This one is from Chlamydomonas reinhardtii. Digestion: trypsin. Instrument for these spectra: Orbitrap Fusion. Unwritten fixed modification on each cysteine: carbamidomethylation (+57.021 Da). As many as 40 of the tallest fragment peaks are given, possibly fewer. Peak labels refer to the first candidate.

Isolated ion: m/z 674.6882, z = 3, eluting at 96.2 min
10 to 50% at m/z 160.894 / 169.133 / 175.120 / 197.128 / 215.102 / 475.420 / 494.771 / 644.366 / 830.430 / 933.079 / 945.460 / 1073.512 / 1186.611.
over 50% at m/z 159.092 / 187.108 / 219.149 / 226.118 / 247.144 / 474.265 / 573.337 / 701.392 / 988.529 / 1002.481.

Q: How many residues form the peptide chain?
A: A total of 20 residues.

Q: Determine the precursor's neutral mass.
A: The calculation (m/z − 1.00728) × 3 returns 2021.043 Da.

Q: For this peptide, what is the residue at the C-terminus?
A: The residue is arginine (R).

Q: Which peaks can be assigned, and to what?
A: y1 at 175.120, y4 at 474.265, y5 at 573.337, y6 at 644.366, y7 at 701.392, y8 at 830.430, y9 at 945.460, y10 at 1002.481, y11 at 1073.512, y12 at 1186.611, b2 at 215.102, a2 at 187.108, internal PV-CO at 169.133, internal PV at 197.128, internal PQ at 226.118

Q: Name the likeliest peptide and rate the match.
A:
#1 DVSPQPVILAGDEGAVEVAR 0.99

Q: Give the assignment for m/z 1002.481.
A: m/z 1002.481 represents y10, namely the last 10 residues (GDEGAVEVAR), charge 1+.

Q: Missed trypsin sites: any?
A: Zero missed sites.

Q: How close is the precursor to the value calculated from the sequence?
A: With a calculated m/z of 674.6883, the error comes to -0.1 ppm.

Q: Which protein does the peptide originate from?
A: 1-deoxy-D-xylulose-5-phosphate reductoisomerase (CHLRE_12g546050v5, A0A2K3D6J2), residues 125 to 144.